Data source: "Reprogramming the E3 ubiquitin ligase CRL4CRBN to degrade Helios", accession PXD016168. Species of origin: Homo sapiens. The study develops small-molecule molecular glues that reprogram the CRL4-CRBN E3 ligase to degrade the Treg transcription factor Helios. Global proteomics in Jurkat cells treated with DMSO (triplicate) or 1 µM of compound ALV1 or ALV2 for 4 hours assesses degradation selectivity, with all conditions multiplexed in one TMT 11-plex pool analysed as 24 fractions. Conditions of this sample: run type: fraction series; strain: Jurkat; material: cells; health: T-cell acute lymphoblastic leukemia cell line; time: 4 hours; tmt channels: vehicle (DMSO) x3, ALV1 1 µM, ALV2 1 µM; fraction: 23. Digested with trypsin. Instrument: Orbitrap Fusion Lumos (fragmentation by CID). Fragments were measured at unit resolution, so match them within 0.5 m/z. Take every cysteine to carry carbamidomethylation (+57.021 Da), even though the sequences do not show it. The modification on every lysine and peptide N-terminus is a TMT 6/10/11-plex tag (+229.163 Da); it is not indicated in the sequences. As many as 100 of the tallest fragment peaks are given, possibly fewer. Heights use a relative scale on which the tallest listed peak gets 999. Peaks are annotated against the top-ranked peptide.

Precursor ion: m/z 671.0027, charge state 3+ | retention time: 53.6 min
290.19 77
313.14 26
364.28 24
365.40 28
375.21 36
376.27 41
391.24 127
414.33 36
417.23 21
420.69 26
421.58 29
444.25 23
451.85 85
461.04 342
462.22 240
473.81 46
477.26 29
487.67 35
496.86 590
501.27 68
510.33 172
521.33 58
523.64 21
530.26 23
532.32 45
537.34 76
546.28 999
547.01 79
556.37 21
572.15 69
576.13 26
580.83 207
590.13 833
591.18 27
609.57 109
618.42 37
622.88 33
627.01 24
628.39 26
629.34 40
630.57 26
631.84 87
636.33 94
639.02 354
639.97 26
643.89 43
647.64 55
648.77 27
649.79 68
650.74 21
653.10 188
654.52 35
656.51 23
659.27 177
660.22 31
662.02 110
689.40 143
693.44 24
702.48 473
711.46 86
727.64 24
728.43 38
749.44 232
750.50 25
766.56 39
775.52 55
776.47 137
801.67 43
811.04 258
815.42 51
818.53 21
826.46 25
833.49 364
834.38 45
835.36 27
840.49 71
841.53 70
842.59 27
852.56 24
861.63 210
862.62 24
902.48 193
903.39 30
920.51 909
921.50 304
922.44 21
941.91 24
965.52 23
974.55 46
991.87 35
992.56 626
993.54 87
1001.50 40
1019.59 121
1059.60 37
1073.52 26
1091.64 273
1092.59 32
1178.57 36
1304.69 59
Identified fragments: 290.19 [y2] | 391.24 [y3] | 689.40 [y6] | 776.47 [y7] | 833.49 [y8] | 417.23 [y8(2+)] | 920.51 [y9] | 461.04 [y9(2+)] | 1019.59 [y10] | 510.33 [y10(2+)] | 631.84 [y13(2+)] | 636.33 [b3] | 749.44 [b4] | 992.56 [b7] | 496.86 [b7(2+)] | 1091.64 [b8] | 1178.57 [b9] | 590.13 [b9(2+)] | 662.02 [b11(2+)] | 711.46 [b12(2+)] | 811.04 [b14(2+)] | 861.63 [b15(2+)] | 444.25 [y4-H2O] | 902.48 [y9-H2O] | 451.85 [y9-H2O(2+)] | 974.55 [b7-H2O] | 580.83 [b9-H2O(2+)] | 609.57 [b10-H2O(2+)] | 1304.69 [b11-H2O] | 653.10 [b11-H2O(2+)] | 702.48 [b12-H2O(2+)] | 546.28 [b8(2+) or y11(2+)] | 750.50 [b4 iso1] | 834.38 [y8 iso1] | 903.39 [y9-H2O iso1] | 993.54 [b7 iso1] | 1092.59 [b8 iso1]
Candidate sequences:
- QDYLN[+0.9840]GAVSGSVQATDR, probability 95%
Mods: deamidation on N5
Monoisotopic mass: 2009.9857 Da
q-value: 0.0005
Protein: Ubiquitin-conjugating enzyme E2 Q1 (UBE2Q1, Q7Z7E8)
Location: 239-255